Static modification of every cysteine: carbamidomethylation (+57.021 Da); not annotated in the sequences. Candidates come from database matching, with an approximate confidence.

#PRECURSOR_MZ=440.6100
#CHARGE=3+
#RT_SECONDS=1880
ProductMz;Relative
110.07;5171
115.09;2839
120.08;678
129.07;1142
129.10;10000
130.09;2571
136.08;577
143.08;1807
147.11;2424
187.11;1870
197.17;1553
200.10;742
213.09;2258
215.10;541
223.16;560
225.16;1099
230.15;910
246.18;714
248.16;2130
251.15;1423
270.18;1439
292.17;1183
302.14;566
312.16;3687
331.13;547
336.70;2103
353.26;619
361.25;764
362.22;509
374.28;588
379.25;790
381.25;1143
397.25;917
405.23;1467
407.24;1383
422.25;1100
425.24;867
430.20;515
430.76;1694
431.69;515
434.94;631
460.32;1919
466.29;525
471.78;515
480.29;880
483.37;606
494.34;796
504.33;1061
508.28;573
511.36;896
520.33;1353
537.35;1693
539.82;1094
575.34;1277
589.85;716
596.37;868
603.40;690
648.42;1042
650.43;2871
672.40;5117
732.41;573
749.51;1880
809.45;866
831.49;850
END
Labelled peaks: 110.07 = imm. H | 129.10 = y1-H2O | 130.09 = y1-NH3 | 147.11 = y1 | 187.11 = internal DV-CO | 213.09 = internal PD | 215.10 = internal DV | 223.16 = internal LH-CO | 225.16 = b2-NH3 | 230.15 = y2-H2O | 248.16 = y2 | 251.15 = internal LH | 270.18 = internal LGV | 312.16 = internal PDV | 336.70 = y6^2 | 361.25 = y3 | 381.25 = b4-NH3 | 405.23 = y7^2 | 407.24 = internal GVLH | 422.25 = b8-NH3^2 | 425.24 = internal PDVI | 430.76 = b8^2 | 434.94 = precursor-NH3^3 | 460.32 = y4 | 471.78 = b9-NH3^2 | 480.29 = b9^2 | 483.37 = a5 | 494.34 = b5-NH3 | 511.36 = b5 | 539.82 = y10^2 | 575.34 = y5 | 596.37 = y11^2 | 648.42 = b6 | 672.40 = y6 | 809.45 = y7
Peptide matches:
#1 KLGVLHPDVITK: 99%
Mods: none | Formula: C61H106N16O16 | Calculated mass: 1318.7973 Da | Error: +8.2 ppm | Matched intensity: 68% | Taxon: Homo sapiens | Residues the ladder does not order: G3-L5

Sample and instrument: The sample is from Homo sapiens. Fragmentation: HCD.